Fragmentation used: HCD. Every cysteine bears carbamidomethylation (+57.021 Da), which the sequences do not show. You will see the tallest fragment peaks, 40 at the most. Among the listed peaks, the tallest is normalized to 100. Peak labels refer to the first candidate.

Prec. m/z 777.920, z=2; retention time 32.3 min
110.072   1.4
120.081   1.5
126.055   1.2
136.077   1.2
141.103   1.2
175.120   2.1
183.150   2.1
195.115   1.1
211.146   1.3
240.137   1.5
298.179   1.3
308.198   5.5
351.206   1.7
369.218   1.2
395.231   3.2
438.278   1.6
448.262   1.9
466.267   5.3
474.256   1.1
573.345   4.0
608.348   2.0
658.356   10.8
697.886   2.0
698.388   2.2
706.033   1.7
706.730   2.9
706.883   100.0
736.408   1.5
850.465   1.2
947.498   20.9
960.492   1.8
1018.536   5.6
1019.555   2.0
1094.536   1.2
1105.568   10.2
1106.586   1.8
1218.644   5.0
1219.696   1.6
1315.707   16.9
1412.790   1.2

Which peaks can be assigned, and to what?
175.120  y1 +R
573.345  y5
736.408  y6 +Y
947.498  y8 +PN
474.256  y8(2+)
1018.536  y9 +A
1105.568  y10 +S
1218.644  y11 +L
1315.707  y12 +P
658.356  y12(2+)
706.883  y13(2+) +P
240.137  b3 +AAP
608.348  b7
697.886  y13-18(2+)
183.150  int(PL-28)
195.115  int(PP)
211.146  int(PL)
298.179  int(PLS)
308.198  int(PPL)
395.231  int(PPLS)
466.267  int(PPLSA)
136.077  immonium Y
698.388  y13-18(2+) iso1

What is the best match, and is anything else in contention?
AAPPLSAPNYPTISR - confident

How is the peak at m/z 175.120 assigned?
The peak at m/z 175.120 is the ion y1, which here means the last residue (R), charge 1+.

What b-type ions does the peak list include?
b3 and b7.